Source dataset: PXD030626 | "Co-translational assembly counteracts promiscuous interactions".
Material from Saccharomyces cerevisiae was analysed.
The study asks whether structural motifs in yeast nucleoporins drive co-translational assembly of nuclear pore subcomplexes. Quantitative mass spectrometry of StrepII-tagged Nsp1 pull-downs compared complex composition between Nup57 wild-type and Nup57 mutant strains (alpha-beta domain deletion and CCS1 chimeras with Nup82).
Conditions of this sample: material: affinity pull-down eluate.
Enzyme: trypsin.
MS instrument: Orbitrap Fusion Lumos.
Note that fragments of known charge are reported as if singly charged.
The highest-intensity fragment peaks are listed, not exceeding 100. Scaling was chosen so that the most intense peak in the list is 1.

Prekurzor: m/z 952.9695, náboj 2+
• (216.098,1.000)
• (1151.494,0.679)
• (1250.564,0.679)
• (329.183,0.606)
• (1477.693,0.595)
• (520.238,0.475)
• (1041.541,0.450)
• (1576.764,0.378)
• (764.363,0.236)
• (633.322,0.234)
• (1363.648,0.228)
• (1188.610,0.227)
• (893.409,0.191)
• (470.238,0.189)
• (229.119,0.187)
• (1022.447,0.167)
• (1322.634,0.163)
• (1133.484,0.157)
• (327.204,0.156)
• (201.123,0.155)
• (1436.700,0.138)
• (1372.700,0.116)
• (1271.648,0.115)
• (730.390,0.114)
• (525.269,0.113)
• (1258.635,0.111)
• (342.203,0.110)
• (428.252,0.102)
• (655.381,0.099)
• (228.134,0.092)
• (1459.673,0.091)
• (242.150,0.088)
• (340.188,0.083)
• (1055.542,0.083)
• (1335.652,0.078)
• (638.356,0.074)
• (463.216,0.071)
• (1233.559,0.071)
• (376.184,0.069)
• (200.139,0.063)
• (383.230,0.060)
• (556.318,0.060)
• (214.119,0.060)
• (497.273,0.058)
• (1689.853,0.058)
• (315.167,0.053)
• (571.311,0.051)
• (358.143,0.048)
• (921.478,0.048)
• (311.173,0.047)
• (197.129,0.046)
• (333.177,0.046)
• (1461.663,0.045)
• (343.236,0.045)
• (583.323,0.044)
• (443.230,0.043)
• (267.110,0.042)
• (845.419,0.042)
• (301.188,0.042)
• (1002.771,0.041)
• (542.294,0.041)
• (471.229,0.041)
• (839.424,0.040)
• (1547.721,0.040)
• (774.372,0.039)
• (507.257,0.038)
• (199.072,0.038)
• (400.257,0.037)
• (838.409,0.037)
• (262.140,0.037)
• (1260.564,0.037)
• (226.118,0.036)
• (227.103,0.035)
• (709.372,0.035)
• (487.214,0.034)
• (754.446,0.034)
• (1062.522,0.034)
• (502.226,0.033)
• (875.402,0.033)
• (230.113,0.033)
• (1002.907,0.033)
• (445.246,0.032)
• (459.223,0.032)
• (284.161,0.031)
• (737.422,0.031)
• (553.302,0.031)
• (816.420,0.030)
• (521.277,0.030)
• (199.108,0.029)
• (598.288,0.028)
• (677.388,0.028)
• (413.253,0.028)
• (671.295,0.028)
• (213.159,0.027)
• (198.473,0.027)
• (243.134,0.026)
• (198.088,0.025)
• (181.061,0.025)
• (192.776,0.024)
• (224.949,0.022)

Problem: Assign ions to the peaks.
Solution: y2+ +DK (262.140) | y3+ +N (376.184) | y4+ +S (463.216) | y5+ +G (520.238) | y6+ +L (633.322) | y7+ +M (764.363) | y8+ +E (893.409) | y9+ +E (1022.447) | y10+ +E (1151.494) | y11+ +V (1250.564) | y12+ +L (1363.648) | y13+ +N (1477.693) | y14+ +V (1576.764) | y15+ +I (1689.853) | y15++ (845.419) | b2+ +TN (216.098) | b3+ +I (329.183) | b4+ +V (428.252) | b5+ +N (542.294) | b6+ +L (655.381) | b7+ +V (754.446) | y5-H2O+ (502.226) | y8-H2O+ (875.402) | y10-H2O+ (1133.484) | y13-H2O+ (1459.673) | b2-H2O+ (198.088) | b2-NH3+ (199.072) | b3-H2O+ (311.173) | b5-NH3+ (525.269) | b6-NH3+ (638.356) | b7-NH3+ (737.422) | a3+ (301.188) | a4+ (400.257) | int NI-CO (200.139) | int VE-CO (201.123) | int IV (213.159) | int VN (214.119) | int NI (228.134) | int VE (229.119) | int NIV (327.204) | int LVE (342.203)

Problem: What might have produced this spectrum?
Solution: {"TNIVNLVEEEMLGSNDK": "99%"}